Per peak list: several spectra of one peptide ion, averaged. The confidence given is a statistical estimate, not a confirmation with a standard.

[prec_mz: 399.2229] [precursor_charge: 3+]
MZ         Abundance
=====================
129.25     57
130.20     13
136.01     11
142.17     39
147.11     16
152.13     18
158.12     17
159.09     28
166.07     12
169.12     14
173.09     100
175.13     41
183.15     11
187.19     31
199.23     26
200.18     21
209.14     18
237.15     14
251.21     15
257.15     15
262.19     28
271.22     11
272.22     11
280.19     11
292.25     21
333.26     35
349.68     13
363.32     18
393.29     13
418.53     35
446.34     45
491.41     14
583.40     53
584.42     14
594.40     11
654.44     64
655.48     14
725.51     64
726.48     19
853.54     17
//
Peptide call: LTGAQAAHLASR 0.99
PTMs: none | Monoisotopic mass: 1194.6469 Da | Share of listed intensity explained: 50% | Bond coverage: 10 of 11
Marked peaks:
y1-NH3 158.12
y1 175.13
a2 187.19
y2 262.19
b3 272.22
y5²⁺ 292.25
y3 333.26
y7²⁺ 363.32
p-H2O³⁺ 393.29
y4 446.34
y10²⁺ 491.41
y5 583.40
y5 M+1 584.42
y6 654.44
y6 M+1 655.48
y7 725.51
y7 M+1 726.48
y8 853.54

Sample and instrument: Source species: Zea mays. Acquired with HCD fragmentation. Low-resolution MS/MS; allow 0.5 m/z on fragment masses.